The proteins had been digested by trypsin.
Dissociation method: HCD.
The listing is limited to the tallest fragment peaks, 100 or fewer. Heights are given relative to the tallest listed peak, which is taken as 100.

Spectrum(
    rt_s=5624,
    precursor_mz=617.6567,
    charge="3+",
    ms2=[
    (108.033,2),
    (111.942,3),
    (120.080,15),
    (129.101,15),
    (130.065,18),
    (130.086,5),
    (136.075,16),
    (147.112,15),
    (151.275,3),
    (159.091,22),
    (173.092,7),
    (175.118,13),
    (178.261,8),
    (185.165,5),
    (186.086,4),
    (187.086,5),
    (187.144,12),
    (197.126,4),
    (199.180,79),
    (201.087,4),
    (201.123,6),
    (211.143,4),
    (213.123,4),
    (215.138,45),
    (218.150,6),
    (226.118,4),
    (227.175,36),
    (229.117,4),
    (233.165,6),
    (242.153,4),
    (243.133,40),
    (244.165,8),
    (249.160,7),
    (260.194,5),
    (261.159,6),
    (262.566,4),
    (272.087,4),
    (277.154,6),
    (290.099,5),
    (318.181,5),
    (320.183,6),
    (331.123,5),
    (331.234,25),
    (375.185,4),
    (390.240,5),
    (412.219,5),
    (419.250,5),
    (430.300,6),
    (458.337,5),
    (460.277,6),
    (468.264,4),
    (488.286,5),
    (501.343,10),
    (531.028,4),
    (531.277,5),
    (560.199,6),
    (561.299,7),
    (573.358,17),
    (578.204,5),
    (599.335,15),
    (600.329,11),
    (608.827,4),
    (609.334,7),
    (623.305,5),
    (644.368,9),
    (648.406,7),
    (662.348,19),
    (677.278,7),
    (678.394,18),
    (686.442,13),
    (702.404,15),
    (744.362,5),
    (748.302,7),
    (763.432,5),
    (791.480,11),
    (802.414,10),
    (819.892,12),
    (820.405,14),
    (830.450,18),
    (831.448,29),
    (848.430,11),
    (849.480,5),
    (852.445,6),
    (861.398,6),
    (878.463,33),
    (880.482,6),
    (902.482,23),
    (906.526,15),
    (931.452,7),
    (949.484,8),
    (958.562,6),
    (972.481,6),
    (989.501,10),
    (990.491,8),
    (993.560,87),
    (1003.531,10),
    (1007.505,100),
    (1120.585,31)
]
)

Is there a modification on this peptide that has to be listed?
No, nothing to report.

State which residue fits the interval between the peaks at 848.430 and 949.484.
For a gap of 101.054, the match is threonine (T), with residue mass 101.048.

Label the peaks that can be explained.
immonium F (120.080); y(1)-H2O (129.101); y(1)-NH3 (130.086); y(1) (147.112); immonium W (159.091); y(2)-NH3 (201.123); b(2)-NH3 (211.143); y(2) (218.150); y(3) (331.234); y(4) (460.277); y(5) (573.358); b(6) (662.348); y(6) (702.404); y(7) (831.448); b(7) (848.430); y(8) (902.482); b(8) (949.484); y(9) (1003.531)

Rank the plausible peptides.
KVEASFWTAEEIELAK
ID confidence: 99%
Not ruled out: n/a

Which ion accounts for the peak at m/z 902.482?
The signal at m/z 902.482 is annotated y(8): the last 8 residues (AEEIELAK), charge 1+.

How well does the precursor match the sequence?
With a calculated m/z of 617.6560, the error comes to +1.1 ppm.

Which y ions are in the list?
y1, y2, y3, y4, y5, y6, y7, y8 and y9.

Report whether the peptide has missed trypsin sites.
Count: 1. Location: after K1.